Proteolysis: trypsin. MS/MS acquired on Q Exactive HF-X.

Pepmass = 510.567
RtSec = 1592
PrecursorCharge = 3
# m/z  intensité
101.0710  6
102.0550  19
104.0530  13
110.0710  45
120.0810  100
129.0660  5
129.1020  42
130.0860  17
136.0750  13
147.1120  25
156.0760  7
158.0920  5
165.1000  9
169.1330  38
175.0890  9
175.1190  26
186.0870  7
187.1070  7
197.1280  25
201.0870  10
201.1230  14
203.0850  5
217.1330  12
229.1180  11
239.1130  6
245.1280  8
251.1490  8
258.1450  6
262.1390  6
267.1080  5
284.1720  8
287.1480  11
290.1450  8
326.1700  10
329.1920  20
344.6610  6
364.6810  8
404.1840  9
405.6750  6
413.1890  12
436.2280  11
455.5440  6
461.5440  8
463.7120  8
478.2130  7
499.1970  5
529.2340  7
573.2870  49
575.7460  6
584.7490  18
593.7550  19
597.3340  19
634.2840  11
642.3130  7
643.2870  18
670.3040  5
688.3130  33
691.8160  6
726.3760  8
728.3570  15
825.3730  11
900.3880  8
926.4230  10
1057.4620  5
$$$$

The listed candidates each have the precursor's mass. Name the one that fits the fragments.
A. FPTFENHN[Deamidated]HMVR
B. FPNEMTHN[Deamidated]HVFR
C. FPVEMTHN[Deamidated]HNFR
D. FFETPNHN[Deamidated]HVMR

(C)
Matched b and y ions: 4 for A, 4 for B, 16 for C and 2 for D.

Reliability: confident, 99%
Explained peaks: 102.0550 = E immonium; 104.0530 = M immonium; 110.0710 = H immonium; 120.0810 = F immonium; 158.0920 = y1-NH3; 169.1330 = int. PV-CO; 175.1190 = y1; 197.1280 = int. PV; 201.1230 = int. VE-CO; 217.1330 = a2; 229.1180 = int. VE; 239.1130 = int. TH; 245.1280 = b2; 287.1480 = y4++; 326.1700 = int. PVE; 344.6610 = y5++; 413.1890 = y6++; 436.2280 = y3; 461.5440 = y11+++; 463.7120 = y7++; 499.1970 = int. EMTH; 529.2340 = y8++; 573.2870 = y4; 584.7490 = y9-H2O++; 593.7550 = y9++; 634.2840 = y10-H2O++; 643.2870 = y10++; 688.3130 = y5; 691.8160 = y11++; 825.3730 = y6; 926.4230 = y7; 1057.4620 = y8